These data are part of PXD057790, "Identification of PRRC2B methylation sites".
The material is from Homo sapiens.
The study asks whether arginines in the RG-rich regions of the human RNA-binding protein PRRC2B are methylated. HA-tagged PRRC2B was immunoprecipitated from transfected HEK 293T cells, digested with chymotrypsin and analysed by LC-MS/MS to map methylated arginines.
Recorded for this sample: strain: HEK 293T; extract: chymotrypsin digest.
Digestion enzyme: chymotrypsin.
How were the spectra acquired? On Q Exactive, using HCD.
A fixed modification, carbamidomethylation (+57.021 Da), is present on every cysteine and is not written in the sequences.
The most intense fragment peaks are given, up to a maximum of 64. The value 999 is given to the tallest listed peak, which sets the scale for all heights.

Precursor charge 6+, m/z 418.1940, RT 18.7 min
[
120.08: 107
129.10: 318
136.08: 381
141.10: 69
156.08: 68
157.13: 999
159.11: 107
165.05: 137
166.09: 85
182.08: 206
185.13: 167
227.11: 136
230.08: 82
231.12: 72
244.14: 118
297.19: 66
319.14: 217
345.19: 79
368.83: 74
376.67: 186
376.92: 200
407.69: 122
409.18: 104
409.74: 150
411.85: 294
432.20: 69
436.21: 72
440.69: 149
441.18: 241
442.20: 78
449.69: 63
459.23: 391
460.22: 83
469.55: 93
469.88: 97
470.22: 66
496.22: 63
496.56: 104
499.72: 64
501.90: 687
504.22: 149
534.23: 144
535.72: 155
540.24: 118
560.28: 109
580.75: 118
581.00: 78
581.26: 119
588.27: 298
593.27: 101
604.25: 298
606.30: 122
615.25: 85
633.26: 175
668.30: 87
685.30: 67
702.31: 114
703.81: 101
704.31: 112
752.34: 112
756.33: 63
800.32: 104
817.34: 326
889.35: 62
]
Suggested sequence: AISRTNENDPAKHGDQHEGQHY [very high]
Elemental formula: C103H154N36O38; Precursor mass error: -0.9 ppm; Intensity explained: 55%; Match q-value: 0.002; Organism: Homo sapiens
Ions assigned: 136.08 = immonium Y, 157.13 = a2, 182.08 = y1, 185.13 = b2, 230.08 = internal-ND, 244.14 = internal-SR, 297.19 = internal-PAK, 319.14 = y2, 345.19 = internal-SRT, 440.69 = y7-H2O++, 441.18 = y7-NH3++, 449.69 = y7++, 459.23 = internal-SRTN, 469.55 = y12+++, 469.88 = y12+++ isotope, 501.90 = y13+++, 504.22 = y4, 535.72 = y9++, 540.24 = y14+++, 604.25 = y10++, 606.30 = internal-PAKHGD, 615.25 = y5-H2O, 633.26 = y5, 668.30 = y11++, 703.81 = y12++, 704.31 = y12++ isotope, 752.34 = y13++